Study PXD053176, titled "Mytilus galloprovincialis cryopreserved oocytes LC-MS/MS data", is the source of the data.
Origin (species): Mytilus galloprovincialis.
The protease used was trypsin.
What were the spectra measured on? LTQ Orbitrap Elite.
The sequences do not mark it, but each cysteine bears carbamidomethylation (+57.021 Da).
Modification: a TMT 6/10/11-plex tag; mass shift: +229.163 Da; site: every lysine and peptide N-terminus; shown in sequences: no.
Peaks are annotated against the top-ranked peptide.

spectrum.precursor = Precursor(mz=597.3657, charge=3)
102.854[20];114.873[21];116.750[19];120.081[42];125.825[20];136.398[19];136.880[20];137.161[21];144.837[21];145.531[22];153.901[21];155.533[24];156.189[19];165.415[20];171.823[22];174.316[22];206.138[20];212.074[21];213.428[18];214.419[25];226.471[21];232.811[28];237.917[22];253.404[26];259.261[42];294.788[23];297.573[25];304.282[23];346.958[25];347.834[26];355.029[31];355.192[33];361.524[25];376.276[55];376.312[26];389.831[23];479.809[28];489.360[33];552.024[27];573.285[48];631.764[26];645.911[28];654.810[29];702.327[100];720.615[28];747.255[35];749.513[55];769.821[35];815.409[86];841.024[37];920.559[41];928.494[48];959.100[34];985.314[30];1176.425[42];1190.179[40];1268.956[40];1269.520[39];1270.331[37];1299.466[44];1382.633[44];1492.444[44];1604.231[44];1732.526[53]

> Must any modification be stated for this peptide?
No, nothing to report.

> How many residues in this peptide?
Residue count: 11.

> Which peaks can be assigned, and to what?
{"702.327": "b4", "815.409": "b5", "376.276": "y1", "749.513": "y4", "573.285": "b3", "928.494": "b6", "120.081": "imm. F", "489.360": "y2"}

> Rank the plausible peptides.
DNNELLLFILK
Probability: 99%

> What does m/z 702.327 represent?
The ion at m/z 702.327 is b4, corresponding to the first 4 residues (DNNE), charge 1+.